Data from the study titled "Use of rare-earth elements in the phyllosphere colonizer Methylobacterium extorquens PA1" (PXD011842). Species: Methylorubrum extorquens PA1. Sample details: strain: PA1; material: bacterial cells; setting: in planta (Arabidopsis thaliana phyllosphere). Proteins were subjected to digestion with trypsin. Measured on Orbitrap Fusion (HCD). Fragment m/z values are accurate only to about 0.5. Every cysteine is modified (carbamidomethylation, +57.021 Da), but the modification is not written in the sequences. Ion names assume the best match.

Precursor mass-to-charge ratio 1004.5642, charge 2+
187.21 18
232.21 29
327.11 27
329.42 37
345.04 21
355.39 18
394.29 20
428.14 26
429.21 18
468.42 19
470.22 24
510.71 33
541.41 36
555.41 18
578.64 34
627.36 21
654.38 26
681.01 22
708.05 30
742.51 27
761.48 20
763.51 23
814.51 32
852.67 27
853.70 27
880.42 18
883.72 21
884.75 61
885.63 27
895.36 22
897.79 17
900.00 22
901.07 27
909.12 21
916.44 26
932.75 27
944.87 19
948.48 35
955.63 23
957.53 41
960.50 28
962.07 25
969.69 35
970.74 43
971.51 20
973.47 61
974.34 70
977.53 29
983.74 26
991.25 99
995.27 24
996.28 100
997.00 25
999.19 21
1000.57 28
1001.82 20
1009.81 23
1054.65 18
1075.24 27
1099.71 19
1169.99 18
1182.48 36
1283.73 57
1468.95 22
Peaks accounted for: y2 (232.21), y8 (742.51), y10 (884.75), y11 (983.74), y14 (1283.73), y21++ (948.48), b6 (541.41), b7 (654.38), y6-NH3 (555.41), y10 M+1 (885.63)
Peptide call: IAADAVIANADVAALGGGLLGR - 0.90
Mods: none
Molecular formula: C87H150N26O28
Calculated monoisotopic mass: 2007.1113 Da
Matched intensity: 18%
Species: Methylorubrum extorquens
Residues whose order the peaks leave open: A2-V6, N9-D11, L15-L20, G21-R22